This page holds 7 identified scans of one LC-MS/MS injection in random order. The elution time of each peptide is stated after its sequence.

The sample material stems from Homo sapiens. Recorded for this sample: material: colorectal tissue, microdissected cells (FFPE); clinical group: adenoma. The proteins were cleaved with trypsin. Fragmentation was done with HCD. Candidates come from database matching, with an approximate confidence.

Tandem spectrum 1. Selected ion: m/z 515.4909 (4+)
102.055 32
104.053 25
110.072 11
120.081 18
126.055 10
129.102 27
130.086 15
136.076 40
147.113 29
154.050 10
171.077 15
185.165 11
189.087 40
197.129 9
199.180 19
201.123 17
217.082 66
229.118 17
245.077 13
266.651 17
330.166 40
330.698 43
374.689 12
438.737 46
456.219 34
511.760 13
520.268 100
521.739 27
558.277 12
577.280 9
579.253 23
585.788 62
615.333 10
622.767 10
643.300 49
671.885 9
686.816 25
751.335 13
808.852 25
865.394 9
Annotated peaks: y1 at 147.113; y5²⁺ at 330.698; y7²⁺ at 438.737; y8²⁺ at 520.268; y9²⁺ at 585.788; y10²⁺ at 643.300; y11²⁺ at 686.816; y12²⁺ at 751.335; y13²⁺ at 808.852; y14²⁺ at 865.394; b2 at 217.082; b3 at 330.166; b5 at 558.277; y1-H2O at 129.102; y1-NH3 at 130.086; y8-NH3²⁺ at 511.760; y9-NH3²⁺ at 577.280; a2 at 189.087; int. LD-CO at 201.123; int. LD at 229.118; int. DE at 245.077; imm. E at 102.055; imm. M at 104.053; imm. Y at 136.076
Best candidate: SEILDESDMYTDNRSRK
Confidence in the match: confident
Elution time: 80.4 minutes

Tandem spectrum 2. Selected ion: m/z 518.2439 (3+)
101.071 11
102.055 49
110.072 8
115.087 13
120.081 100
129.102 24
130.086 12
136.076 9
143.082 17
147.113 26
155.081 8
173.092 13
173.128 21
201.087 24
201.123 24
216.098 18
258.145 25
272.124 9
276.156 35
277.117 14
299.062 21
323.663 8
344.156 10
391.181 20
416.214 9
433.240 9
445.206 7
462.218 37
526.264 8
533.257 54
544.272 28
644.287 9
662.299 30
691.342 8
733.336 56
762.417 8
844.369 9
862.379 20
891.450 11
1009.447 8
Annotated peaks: y1 at 147.113; y2 at 276.156; y3 at 391.181; y4 at 462.218; y5 at 533.257; y6 at 662.299; y7 at 733.336; y8 at 862.379; y9 at 1009.447; b2 at 201.123; b4 at 416.214; b5 at 544.272; b6 at 691.342; y1-H2O at 129.102; y1-NH3 at 130.086; y2-H2O at 258.145; y6-H2O at 644.287; y8-H2O at 844.369; b5-H2O at 526.264; a2 at 173.128; int. AA-CO at 115.087; int. AA at 143.082; int. EA-CO at 173.092; int. EA at 201.087; int. SQ at 216.098; int. AEA at 272.124; int. FE at 277.117; int. SQQ at 344.156; int. TSQQ at 445.206; imm. Q at 101.071; imm. E at 102.055; imm. F at 120.081
Best candidate: VTSQQFEAEAADEK
Confidence in the match: confident
Elution time: 70.6 minutes

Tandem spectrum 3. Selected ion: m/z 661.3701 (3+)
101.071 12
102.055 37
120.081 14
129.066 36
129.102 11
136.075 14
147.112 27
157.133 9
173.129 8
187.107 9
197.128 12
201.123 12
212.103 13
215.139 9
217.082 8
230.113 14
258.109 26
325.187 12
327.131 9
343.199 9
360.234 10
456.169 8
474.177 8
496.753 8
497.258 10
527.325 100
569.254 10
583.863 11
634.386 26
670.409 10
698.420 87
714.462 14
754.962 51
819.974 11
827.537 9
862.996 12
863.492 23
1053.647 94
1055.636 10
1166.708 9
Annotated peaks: y1 at 147.112; y3 at 360.234; y6 at 714.462; y7 at 827.537; y9 at 1053.647; y9²⁺ at 527.325; y10 at 1166.708; y10²⁺ at 583.863; y11²⁺ at 634.386; y13²⁺ at 698.420; y14²⁺ at 754.962; y16²⁺ at 862.996; b2 at 129.066; b3 at 258.109; b5 at 474.177; y1-H2O at 129.102; y2-NH3 at 187.107; b4-H2O at 327.131; b5-H2O at 456.169; b6-H2O at 569.254; a2 at 101.071; a3 at 230.113; int. TL-H2O at 197.128; int. TL at 215.139; int. ES at 217.082; int. LGAT at 343.199; imm. E at 102.055; y16²⁺ iso1 at 863.492
Best candidate: AGESELGATLPELQLLRGK
Confidence in the match: confident
Elution time: 175.5 minutes

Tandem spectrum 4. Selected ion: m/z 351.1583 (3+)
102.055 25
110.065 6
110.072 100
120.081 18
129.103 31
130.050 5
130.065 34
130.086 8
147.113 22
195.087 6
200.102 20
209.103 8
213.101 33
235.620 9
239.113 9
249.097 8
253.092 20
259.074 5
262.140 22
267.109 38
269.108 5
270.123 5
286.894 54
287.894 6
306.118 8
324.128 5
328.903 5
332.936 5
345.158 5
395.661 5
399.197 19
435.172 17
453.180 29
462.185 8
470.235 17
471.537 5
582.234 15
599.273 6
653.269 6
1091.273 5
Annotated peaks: y1 at 147.113; y2 at 262.140; y3 at 399.197; y3²⁺ at 200.102; y4 at 470.235; y4²⁺ at 235.620; y5 at 599.273; b2 at 267.109; b3 at 453.180; b4 at 582.234; b5 at 653.269; b6²⁺ at 395.661; y1-H2O at 129.103; y1-NH3 at 130.086; b2-H2O at 249.097; b3-H2O at 435.172; a2 at 239.113; precursor-H2O³⁺ at 345.158; int. AH at 209.103; int. HN(+0.98) at 253.092; int. AHN(+0.98) at 324.128; imm. E at 102.055; imm. H at 110.072
Best candidate: HEWEAHN(+0.98)K
Confidence in the match: confident
Elution time: 19.4 minutes

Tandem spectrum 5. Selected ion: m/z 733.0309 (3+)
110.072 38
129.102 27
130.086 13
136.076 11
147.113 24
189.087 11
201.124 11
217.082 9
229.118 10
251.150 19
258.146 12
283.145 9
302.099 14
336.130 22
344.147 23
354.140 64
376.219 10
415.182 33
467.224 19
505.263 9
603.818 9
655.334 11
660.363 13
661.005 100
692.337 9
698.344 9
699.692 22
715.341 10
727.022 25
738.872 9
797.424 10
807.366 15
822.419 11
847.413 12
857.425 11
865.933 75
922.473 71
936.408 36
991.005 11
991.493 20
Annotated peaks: y1 at 147.113; y3 at 376.219; y4 at 505.263; y14²⁺ at 822.419; y15²⁺ at 865.933; y16²⁺ at 922.473; y17²⁺ at 991.005; y17³⁺ at 661.005; b2 at 217.082; b3 at 354.140; b4 at 467.224; b11²⁺ at 603.818; b12²⁺ at 660.363; y1-H2O at 129.102; y1-NH3 at 130.086; y2-NH3 at 258.146; y15-NH3²⁺ at 857.425; b3-H2O at 336.130; a2 at 189.087; precursor-H2O³⁺ at 727.022; int. LS at 201.124; int. HL at 251.150; imm. H at 110.072
Best candidate: SEHLSVRPQTALEEN(+0.98)ETQK
Confidence in the match: confident
Elution time: 75.1 minutes

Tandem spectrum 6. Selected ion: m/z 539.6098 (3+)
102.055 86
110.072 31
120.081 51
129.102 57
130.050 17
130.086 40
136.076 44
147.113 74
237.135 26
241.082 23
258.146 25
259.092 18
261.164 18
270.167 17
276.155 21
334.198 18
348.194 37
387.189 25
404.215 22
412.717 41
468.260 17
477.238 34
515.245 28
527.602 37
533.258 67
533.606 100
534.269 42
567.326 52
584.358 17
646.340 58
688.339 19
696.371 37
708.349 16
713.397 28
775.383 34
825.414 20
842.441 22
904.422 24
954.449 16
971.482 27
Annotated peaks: y1 at 147.113; y2 at 276.155; y3 at 404.215; y4 at 533.258; y5 at 646.340; y6 at 775.383; y7 at 904.422; y11²⁺ at 688.339; b5 at 584.358; b6 at 713.397; b7 at 842.441; b8 at 971.482; y1-H2O at 129.102; y1-NH3 at 130.086; y2-H2O at 258.146; y3-NH3 at 387.189; y4-H2O at 515.245; b4-NH3 at 468.260; b5-NH3 at 567.326; b6-NH3 at 696.371; b6-H2O²⁺ at 348.194; b7-NH3 at 825.414; b7-H2O²⁺ at 412.717; b8-NH3 at 954.449; b8-H2O²⁺ at 477.238; b9-NH3²⁺ at 534.269; precursor-H2O³⁺ at 533.606; int. EE-H2O at 241.082; int. EE at 259.092; imm. E at 102.055
Best candidate: QIRSVEEEIEQEK
Confidence in the match: confident
Elution time: 83.0 minutes

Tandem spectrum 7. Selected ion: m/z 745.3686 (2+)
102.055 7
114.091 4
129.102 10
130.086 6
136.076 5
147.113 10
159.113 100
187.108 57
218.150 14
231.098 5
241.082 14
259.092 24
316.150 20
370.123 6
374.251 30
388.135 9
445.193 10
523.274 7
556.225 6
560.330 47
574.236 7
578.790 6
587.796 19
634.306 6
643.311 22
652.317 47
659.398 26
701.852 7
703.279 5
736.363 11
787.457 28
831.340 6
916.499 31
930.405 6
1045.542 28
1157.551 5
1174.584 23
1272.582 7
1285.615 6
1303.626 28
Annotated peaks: y1 at 147.113; y2 at 218.150; y3 at 374.251; y4 at 560.330; y5 at 659.398; y6 at 787.457; y7 at 916.499; y8 at 1045.542; y8²⁺ at 523.274; y9 at 1174.584; y9²⁺ at 587.796; y10 at 1303.626; y10²⁺ at 652.317; y11²⁺ at 701.852; b2 at 187.108; b3 at 316.150; b4 at 445.193; b5 at 574.236; b6 at 703.279; b7 at 831.340; b8 at 930.405; b10 at 1272.582; y1-H2O at 129.102; y1-NH3 at 130.086; y9-NH3 at 1157.551; y9-H2O²⁺ at 578.790; y10-H2O at 1285.615; y10-H2O²⁺ at 643.311; b5-H2O at 556.225; a2 at 159.113; precursor-H2O²⁺ at 736.363; int. EE-CO at 231.098; int. EE-H2O at 241.082; int. EE at 259.092; int. EEE-H2O at 370.123; int. EEE at 388.135; imm. E at 102.055
Best candidate: SVEEEEQVWRAK
Confidence in the match: confident
Elution time: 75.0 minutes